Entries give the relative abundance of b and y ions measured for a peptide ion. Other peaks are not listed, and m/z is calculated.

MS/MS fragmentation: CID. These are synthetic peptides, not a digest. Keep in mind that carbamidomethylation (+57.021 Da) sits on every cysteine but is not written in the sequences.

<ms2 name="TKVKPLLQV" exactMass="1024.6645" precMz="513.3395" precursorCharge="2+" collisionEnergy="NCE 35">
<productMz>229.1603 230.1499 246.1448 329.2183 334.2287 359.2289 390.7707 398.7682 454.8000 457.3133 462.8157 472.3130 569.3657 667.4501 697.4607 780.5342 796.5291 908.5928</productMz>
<height>9.0 34.0 10.0 23.0 1.0 4.0 7.0 5.0 100.0 20.0 8.0 2.0 35.0 11.0 27.0 59.0 92.0 11.0</height>
<assignment>"b4^2" "b2" "y2" "b3" "b6^2" "y3" "b7^2" "y7^2" "b8^2" "b4" "y8^2" "y4" "y5" "b6" "y6" "b7" "y7" "b8"</assignment>
</ms2>

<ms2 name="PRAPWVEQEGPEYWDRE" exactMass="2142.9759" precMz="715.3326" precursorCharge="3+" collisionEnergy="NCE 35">
<productMz>254.1611 304.1616 325.1983 354.2030 384.6692 419.1885 449.1905 482.7536 497.7169 526.2276 547.2749 575.7856 590.7489 605.2678 608.3303 624.3120 654.7782 688.8333 707.3987 719.2995 768.3311 768.8337 770.3650 836.4413 861.8734 863.4046 897.3737 910.3997 920.9181 945.9183 964.4999 994.4265 998.9686 1023.9689 1051.4480 1093.5425 1150.5640 1180.4906 1308.5491 1437.5917</productMz>
<height>6.2 20.8 6.2 10.4 6.2 62.5 18.8 52.1 66.7 62.5 93.8 100.0 18.8 77.1 41.7 16.7 33.3 81.2 100.0 2.1 95.8 60.4 87.5 72.9 29.2 43.8 54.2 27.1 31.2 18.8 35.4 93.8 87.5 6.2 87.5 39.6 39.6 31.2 8.3 4.2</height>
<assignment>"b2" "y2" "b3" "b6^2" "y5^2" "y3" "y6^2" "b8^2" "y7^2" "y8^2" "b9^2" "b10^2" "y9^2" "y4" "b5" "b11^2" "y10^2" "b12^2" "b6" "y11^2" "y5" "y12^2" "b13^2" "b7" "y13^2" "b14^2" "y6" "y14^2" "b15^2" "y15^2" "b8" "y7" "b16^2" "y16^2" "y8" "b9" "b10" "y9" "y10" "y11"</assignment>
</ms2>

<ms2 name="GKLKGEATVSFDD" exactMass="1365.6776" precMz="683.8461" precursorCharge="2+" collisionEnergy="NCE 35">
<productMz>249.0717 299.2078 393.2294 396.1401 427.3027 442.7636 483.1722 484.3242 486.2797 559.8138 582.2406 591.2878 613.3668 617.3273 655.3353 754.3254 785.4516 883.3680 884.5200 940.3894 971.5520 1068.4844 1118.6205 1181.5685</productMz>
<height>12.0 2.0 2.0 9.0 9.0 4.0 17.0 9.0 6.0 24.0 19.0 9.0 17.0 100.0 27.0 5.0 15.0 4.0 72.0 11.0 23.0 5.0 10.0 7.0</height>
<assignment>"y2" "b3" "b8^2" "y3" "b4" "b9^2" "y4" "b5" "b10^2" "b11^2" "y5" "y11^2" "b6" "b12^2" "y12^2" "y7" "b8" "y8" "b9" "y9" "b10" "y10" "b11" "y11"</assignment>
</ms2>

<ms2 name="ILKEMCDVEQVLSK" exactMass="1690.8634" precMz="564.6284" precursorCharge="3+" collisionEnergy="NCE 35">
<productMz>227.1754 234.1448 347.2289 352.2029 355.2704 388.1957 401.7371 446.2973 484.3130 495.2434 539.2659 574.3559 604.7861 615.3535 623.7939 669.3074 673.3282 703.3985 729.8702 733.3549 773.3862 775.3841 789.8969 802.4669 890.4110 917.4938 989.4794 1118.5221</productMz>
<height>7.0 8.0 7.0 2.0 2.0 3.0 5.0 21.0 1.0 14.0 8.0 13.0 1.0 5.0 7.0 2.0 14.0 47.0 11.0 100.0 3.0 3.0 31.0 7.0 9.0 6.0 4.0 1.0</height>
<assignment>"b2" "y2" "y3" "y6^2" "b3" "b6^2" "y7^2" "y4" "b4" "b8^2" "y9^2" "y5" "y10^2" "b5" "b10^2" "y11^2" "b11^2" "y6" "b12^2" "y12^2" "b13^2" "b6" "y13^2" "y7" "b7" "y8" "b8" "b9"</assignment>
</ms2>

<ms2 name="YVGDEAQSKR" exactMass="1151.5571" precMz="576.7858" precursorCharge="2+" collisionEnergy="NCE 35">
<productMz>175.1190 263.1390 303.2139 320.1605 359.6957 390.2459 417.2092 435.1874 445.7200 495.2542 518.3045 564.2300 589.3416 635.2672 718.3842 763.3257 833.4112 890.4326 978.4527 989.5010</productMz>
<height>2.0 11.0 1.0 2.0 7.0 8.0 3.0 8.0 67.0 25.0 10.0 2.0 18.0 1.0 32.0 2.0 7.0 100.0 3.0 3.0</height>
<assignment>"y1" "b2" "y2" "b3" "y6^2" "y3" "y7^2" "b4" "y8^2" "y9^2" "y4" "b5" "y5" "b6" "y6" "b7" "y7" "y8" "b9" "y9"</assignment>
</ms2>

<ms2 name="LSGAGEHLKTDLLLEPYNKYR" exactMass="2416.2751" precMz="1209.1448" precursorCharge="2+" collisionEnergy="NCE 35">
<productMz>466.2773 580.3202 652.3049 743.3835 765.3890 840.4363 883.4960 893.4839 952.0255 969.4789 994.5316 1016.5468 1045.0575 1080.5760 1082.5629 1109.5586 1122.0890 1152.6028 1195.6470 1222.6426 1308.7311 1335.7267 1423.7579 1448.8108 1524.8057 1577.8534 1652.9006 1765.9847 1837.9695 1903.0436 1952.0123</productMz>
<height>3.0 2.0 15.0 1.0 27.0 100.0 2.0 13.0 22.0 36.0 3.0 2.0 9.0 4.0 30.0 67.0 1.0 7.0 13.0 7.0 68.0 19.0 21.0 26.0 44.0 52.0 35.0 14.0 2.0 3.0 2.0</height>
<assignment>"y3" "y4" "b7" "y5" "b8" "y6" "y14^2" "b9" "y15^2" "y7" "b10" "y16^2" "y17^2" "y18^2" "y8" "b11" "b20^2" "y20^2" "y9" "b12" "y10" "b13" "y11" "b14" "y12" "b15" "y13" "y14" "b17" "y15" "b18"</assignment>
</ms2>

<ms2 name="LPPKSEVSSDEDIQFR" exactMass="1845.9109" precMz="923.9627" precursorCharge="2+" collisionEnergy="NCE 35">
<productMz>436.2918 450.2459 523.3239 563.3300 652.3665 678.3569 751.4349 770.3679 807.3995 818.8943 838.4669 867.4207 1009.4585 1040.5259 1096.4906 1169.5685 1195.5590 1284.5955 1324.6016 1397.6794 1411.6335 1525.7380 1539.7285 1636.7812</productMz>
<height>2.0 3.0 1.0 16.0 4.0 4.0 11.0 3.0 12.0 38.0 4.0 100.0 8.0 7.0 22.0 2.0 10.0 9.0 6.0 3.0 16.0 1.0 5.0 18.0</height>
<assignment>"b4" "y3" "b5" "y4" "b6" "y5" "b7" "y13^2" "y6" "y14^2" "b8" "y15^2" "y8" "b10" "y9" "b11" "y10" "b12" "y11" "b13" "y12" "b14" "y13" "y14"</assignment>
</ms2>

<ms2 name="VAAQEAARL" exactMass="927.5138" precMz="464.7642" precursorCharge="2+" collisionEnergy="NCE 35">
<productMz>171.1128 242.1499 288.2030 344.1928 359.2401 370.2085 379.7114 399.2169 415.2299 430.2773 499.2511 559.3198 570.2882 641.3253 687.3784 758.4155 797.4265 829.4526</productMz>
<height>27.0 13.0 20.0 11.0 25.0 16.0 55.0 100.0 6.0 44.0 13.0 65.0 8.0 8.0 32.0 61.0 6.0 11.0</height>
<assignment>"b2" "b3" "y2" "y6^2" "y3" "b4" "y7^2" "b8^2" "y8^2" "y4" "b5" "y5" "b6" "b7" "y6" "y7" "b8" "y8"</assignment>
</ms2>

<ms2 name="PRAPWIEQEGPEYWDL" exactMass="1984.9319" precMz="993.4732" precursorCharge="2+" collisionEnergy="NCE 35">
<productMz>325.1983 433.2082 596.2715 608.3303 695.8411 721.4144 777.3728 822.3668 850.4570 870.4125 879.3883 927.9259 944.9468 978.5156 1008.4309 1107.5582 1136.4895 1164.5796 1265.5321 1378.6161 1390.6750 1553.7383 1661.7482 1732.7853</productMz>
<height>1.0 1.0 3.0 8.0 6.0 21.0 22.0 9.0 21.0 29.0 17.0 100.0 3.0 9.0 3.0 30.0 6.0 12.0 4.0 3.0 14.0 10.0 3.0 3.0</height>
<assignment>"b3" "y3" "y4" "b5" "b12^2" "b6" "b13^2" "y6" "b7" "b14^2" "y7" "b15^2" "y15^2" "b8" "y8" "b9" "y9" "b10" "y10" "y11" "b12" "b13" "y13" "y14"</assignment>
</ms2>

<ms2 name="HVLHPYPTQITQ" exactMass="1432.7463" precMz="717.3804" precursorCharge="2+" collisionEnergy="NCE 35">
<productMz>237.1346 248.1241 350.2187 361.2082 473.2507 487.2776 489.2667 537.2800 542.7747 584.3303 590.3144 593.8220 644.3458 648.8510 687.3672 747.3937 844.4464 850.4305 945.4941 947.4833 1073.5527 1084.5422 1186.6367 1197.6262 1287.6844 1296.6947</productMz>
<height>4.0 19.0 5.0 4.0 2.0 27.0 4.0 60.0 1.0 14.0 1.0 51.0 100.0 1.0 48.0 60.0 2.0 2.0 6.0 40.0 27.0 7.0 70.0 10.0 18.0 2.0</height>
<assignment>"b2" "y2" "b3" "y3" "b8^2" "b4" "y4" "b9^2" "y9^2" "b5" "y5" "b10^2" "b11^2" "y11^2" "y6" "b6" "b7" "y7" "b8" "y8" "b9" "y9" "b10" "y10" "b11" "y11"</assignment>
</ms2>

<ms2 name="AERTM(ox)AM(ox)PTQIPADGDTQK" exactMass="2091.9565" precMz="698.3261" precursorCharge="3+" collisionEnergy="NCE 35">
<productMz>412.1755 416.1958 472.7378 511.2257 536.7671 548.2675 575.2550 605.2712 631.7970 635.8173 663.2944 676.3083 680.3234 715.8420 734.3315 773.3554 818.3713 823.3437 831.3843 859.3796 868.8951 944.4683 946.9457 973.9327 1021.4442 1072.5270 1149.5027 1262.5868 1270.6273</productMz>
<height>2.0 19.0 2.0 8.0 1.0 2.0 19.0 2.0 100.0 15.0 6.0 16.0 20.0 2.0 3.0 2.0 1.0 10.0 81.0 1.0 1.0 7.0 1.0 2.0 1.0 4.0 2.0 9.0 2.0</height>
<assignment>"b7^2" "y8^2" "y9^2" "b9^2" "y10^2" "y5" "b10^2" "b5" "b11^2" "y12^2" "y6" "b6" "b12^2" "b13^2" "y7" "b14^2" "y15^2" "b7" "y8" "b16^2" "y16^2" "y9" "y17^2" "b18^2" "b9" "y10" "b10" "b11" "y12"</assignment>
</ms2>

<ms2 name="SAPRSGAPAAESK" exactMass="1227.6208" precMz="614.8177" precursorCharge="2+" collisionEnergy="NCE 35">
<productMz>234.1448 363.1874 398.2090 412.2303 434.2245 498.2489 499.2623 505.2617 535.7831 541.7649 556.2838 571.3016 602.3144 627.3209 724.3737 730.3730 795.4108 817.4050 866.4479 995.4905 1070.5588 1082.5225</productMz>
<height>29.0 6.0 5.0 6.0 15.0 6.0 2.0 2.0 46.0 3.0 3.0 2.0 18.0 30.0 2.0 4.0 19.0 8.0 36.0 100.0 3.0 21.0</height>
<assignment>"y2" "y3" "b9^2" "b4" "y4" "b11^2" "b5" "y5" "y11^2" "b12^2" "b6" "y12^2" "y6" "b7" "b8" "y8" "b9" "y9" "b10" "b11" "y11" "b12"</assignment>
</ms2>

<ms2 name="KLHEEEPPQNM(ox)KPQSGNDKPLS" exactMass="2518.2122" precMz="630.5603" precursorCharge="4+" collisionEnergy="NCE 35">
<productMz>242.1863 316.1867 379.2452 383.6901 409.2061 432.2165 444.2816 477.9014 480.7429 508.2878 521.7618 525.5926 544.7722 552.9385 559.3086 568.2787 585.8093 597.2894 601.7936 616.2966 637.3304 659.3270 671.3178 673.3515 675.3113 692.6532 714.3320 716.3484 730.3730 735.3516 739.3588 760.0183 766.3730 767.7025 780.3777 797.7130 805.3972 817.4050 828.9041 851.9145 863.4258 877.4305 1038.4762 1042.5164</productMz>
<height>1.0 2.0 2.0 4.0 1.0 17.0 2.0 1.0 8.0 2.0 3.0 2.0 15.0 10.0 2.0 1.0 100.0 1.0 4.0 2.0 1.0 5.0 2.0 2.0 2.0 1.0 2.0 27.0 3.0 2.0 2.0 6.0 27.0 10.0 7.0 2.0 4.0 2.0 31.0 1.0 3.0 7.0 1.0 2.0</height>
<assignment>"b2" "y3" "b3" "b6^2" "y8^2" "b7^2" "y4" "y13^3" "b8^2" "b4" "y10^2" "b13^3" "b9^2" "y15^3" "y5" "b14^3" "y11^2" "b15^3" "b10^2" "b16^3" "b5" "y12^2" "y18^3" "y6" "b11^2" "b18^3" "y19^3" "y13^2" "y7" "b19^3" "b12^2" "y20^3" "b6" "b20^3" "y14^2" "y21^3" "b21^3" "y8" "y15^2" "b14^2" "b7" "y16^2" "b18^2" "y10"</assignment>
</ms2>